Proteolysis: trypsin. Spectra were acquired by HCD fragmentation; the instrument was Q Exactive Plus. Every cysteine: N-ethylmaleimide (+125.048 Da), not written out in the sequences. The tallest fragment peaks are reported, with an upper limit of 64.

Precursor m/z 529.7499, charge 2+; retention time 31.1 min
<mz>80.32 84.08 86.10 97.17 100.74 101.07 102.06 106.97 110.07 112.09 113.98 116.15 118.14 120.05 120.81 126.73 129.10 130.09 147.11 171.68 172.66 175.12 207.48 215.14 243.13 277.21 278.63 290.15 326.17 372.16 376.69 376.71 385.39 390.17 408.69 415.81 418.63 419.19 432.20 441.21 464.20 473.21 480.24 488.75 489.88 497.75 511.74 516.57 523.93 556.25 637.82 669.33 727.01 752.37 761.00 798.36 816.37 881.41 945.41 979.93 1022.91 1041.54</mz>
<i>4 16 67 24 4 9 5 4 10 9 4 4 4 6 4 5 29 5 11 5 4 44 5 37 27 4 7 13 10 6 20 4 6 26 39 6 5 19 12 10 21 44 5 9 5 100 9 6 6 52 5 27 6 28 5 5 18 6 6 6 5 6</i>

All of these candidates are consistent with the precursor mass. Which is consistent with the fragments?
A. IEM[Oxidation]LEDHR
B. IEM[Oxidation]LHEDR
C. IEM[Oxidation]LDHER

The answer is B. Per candidate, the matched b and y ions number 10 for A, 12 for B and 10 for C.

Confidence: high, 99%
Annotated peaks:
86.10 → L/I immonium
102.06 → E immonium
110.07 → H immonium
112.09 → R-17 immonium
175.12 → y1
215.14 → a2
243.13 → b2
278.63 → y4(2+)
290.15 → y2
326.17 → b3-64
372.16 → b3-18
376.69 → y6-64(2+)
390.17 → b3
408.69 → y6(2+)
419.19 → y3
441.21 → y7-64(2+)
464.20 → y7-18(2+)
473.21 → y7(2+)
497.75 → prec-64(2+)
556.25 → y4
669.33 → y5
752.37 → y6-64
798.36 → y6-18
816.37 → y6
881.41 → y7-64
945.41 → y7